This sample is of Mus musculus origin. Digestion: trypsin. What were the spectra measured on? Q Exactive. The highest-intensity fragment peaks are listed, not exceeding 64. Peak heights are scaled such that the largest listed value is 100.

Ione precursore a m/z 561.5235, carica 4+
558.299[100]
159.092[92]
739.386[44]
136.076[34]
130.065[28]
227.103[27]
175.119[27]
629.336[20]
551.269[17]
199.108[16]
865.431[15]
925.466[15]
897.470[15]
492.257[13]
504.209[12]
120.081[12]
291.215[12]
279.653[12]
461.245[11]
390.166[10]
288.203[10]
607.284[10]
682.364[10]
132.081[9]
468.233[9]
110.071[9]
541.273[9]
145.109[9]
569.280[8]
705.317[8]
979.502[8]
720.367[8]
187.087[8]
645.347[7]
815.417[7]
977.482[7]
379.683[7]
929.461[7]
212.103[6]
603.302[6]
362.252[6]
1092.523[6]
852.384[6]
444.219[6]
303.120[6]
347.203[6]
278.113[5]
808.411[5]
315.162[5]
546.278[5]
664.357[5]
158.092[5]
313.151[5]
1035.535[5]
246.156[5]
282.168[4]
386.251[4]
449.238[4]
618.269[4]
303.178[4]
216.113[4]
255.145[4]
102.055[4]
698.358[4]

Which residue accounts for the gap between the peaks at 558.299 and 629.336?
The separation is 71.037, consistent with alanine (A) at residue mass 71.037.

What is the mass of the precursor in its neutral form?
Using (m/z − 1.00728) × 4, the mass is 2242.065 Da.

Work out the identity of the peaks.
y1 +R = 175.119, y2 +A = 246.156, y3 +T = 347.203, y4 +N = 461.245, y5 +P = 558.299, y5(2+) = 279.653, y6 +A = 629.336, y7 +W = 815.417, y8 +N = 929.461, y9 +Y = 1092.523, b1 +(itraq4)-H = 282.168, b3 +GE = 468.233, b4 +T = 569.280, b5 +L = 682.364, b6 +G = 739.386, b7 +W = 925.466, y1-NH3 = 158.092, y4-NH3 = 444.219, y5-NH3 = 541.273, b4-H2O = 551.269, b5-H2O = 664.357, a7 = 897.470, PE-CO internal = 199.108, PN internal = 212.103, PE internal = 227.103, YN internal = 278.113, PNT internal = 313.151, PEY internal = 390.166, PEYN internal = 504.209, Imm-E = 102.055, Imm-H = 110.071, Imm-Y = 136.076, Imm-W = 159.092, tag ion = 145.109

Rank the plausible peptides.
1. (itraq4)-HGETLGWPEYNWAPNTAR (confidence 99%)

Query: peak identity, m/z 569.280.
Peak at m/z 569.280, assigned b4: the first 4 residues (HGET), charge 1+.